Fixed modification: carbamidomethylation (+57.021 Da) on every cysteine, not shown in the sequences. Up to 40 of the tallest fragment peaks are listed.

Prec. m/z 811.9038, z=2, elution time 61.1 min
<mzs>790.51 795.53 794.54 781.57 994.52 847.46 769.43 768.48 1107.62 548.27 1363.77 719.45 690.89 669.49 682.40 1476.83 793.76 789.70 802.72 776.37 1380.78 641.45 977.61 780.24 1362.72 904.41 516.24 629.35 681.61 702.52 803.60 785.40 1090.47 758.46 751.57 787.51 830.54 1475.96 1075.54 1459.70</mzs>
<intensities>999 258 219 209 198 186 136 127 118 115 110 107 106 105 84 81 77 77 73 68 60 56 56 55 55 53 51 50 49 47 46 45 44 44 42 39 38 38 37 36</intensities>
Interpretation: IESGELFQK(+43.01)NSAEK, 90%
Mods: carbamylation on K9
Molecular formula: C69H111N19O26
Calculated monoisotopic mass: 1621.7948 Da
Explained intensity: 37%
Backbone bonds with an ion: 7 of 13
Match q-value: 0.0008
Protein's organism: Bacillus subtilis
Observed mass: 1621.793 Da
Residues the ladder does not order: I1-E2, S3-E5, N10-E13
Fragment ions: 548.27 = y5+ | 719.45 = y6+ +K(+43.01) | 847.46 = y7+ +Q | 994.52 = y8+ +F | 1107.62 = y9+ +L | 1380.78 = y12+ +SGE | 690.89 = y12++ | 516.24 = b5+ | 629.35 = b6+ +L | 776.37 = b7+ +F | 904.41 = b8+ +Q | 1075.54 = b9+ +K(+43.01) | 1476.83 = b13+ | 702.52 = y6-NH3+ | 830.54 = y7-NH3+ | 977.61 = y8-NH3+ | 1362.72 = y12-H2O+ | 1363.77 = y12-NH3+ | 758.46 = b7-H2O+ | 1459.70 = b13-NH3+

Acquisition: The biological source of the sample is Bacillus subtilis subsp. subtilis str. 168. Experimental condition: strain: 168 trp+; material: cells; extract: Lys-C digest; method: LTQ Orbitrap Elite, CID. How were the ions fragmented? By CID. Fragment tolerance: 0.5 m/z.